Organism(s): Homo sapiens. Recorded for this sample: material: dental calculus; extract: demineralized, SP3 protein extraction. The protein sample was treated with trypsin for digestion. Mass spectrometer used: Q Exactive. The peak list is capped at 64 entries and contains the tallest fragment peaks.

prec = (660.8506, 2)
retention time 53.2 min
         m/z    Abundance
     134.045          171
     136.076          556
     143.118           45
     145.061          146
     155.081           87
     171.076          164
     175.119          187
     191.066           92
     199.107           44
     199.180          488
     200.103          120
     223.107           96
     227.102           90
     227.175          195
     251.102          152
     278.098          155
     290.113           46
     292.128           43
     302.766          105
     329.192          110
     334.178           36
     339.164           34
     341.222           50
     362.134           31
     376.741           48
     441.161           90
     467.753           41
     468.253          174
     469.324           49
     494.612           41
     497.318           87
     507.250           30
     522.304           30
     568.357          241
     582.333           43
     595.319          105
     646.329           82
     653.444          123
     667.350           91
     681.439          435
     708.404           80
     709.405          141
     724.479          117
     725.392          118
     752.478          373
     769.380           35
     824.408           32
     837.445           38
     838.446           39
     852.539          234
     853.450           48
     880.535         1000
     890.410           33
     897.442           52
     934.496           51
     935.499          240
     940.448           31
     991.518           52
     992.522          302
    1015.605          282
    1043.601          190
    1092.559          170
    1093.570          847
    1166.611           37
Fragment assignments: 134.045: y(1), 191.066: y(2), 278.098: y(3), 441.161: y(4), 497.318: b(4), 568.357: b(5), 681.439: b(6), 341.222: b(6)(2+), 752.478: b(7), 376.741: b(7)(2+), 880.535: b(8), 1043.601: b(9), 522.304: b(9)(2+), 469.324: a(4), 653.444: a(6), 724.479: a(7), 852.539: a(8), 1015.605: a(9), 136.076: imm(Y)
Best match: RVQIALAQYSGD
Match confidence: firm, 99%
Mods: none
Formula: C57H93N17O19
Calculated monoisotopic mass: 1319.6834 Da
Cleavages seen: 8 of 11
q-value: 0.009
Protein: Collagen alpha-1(XII) chain (COL12A1, Q99715)
Position in protein: 1235-1246
Termini: one end was not made by the enzyme
Order not fixed by the main ion series: R1-I4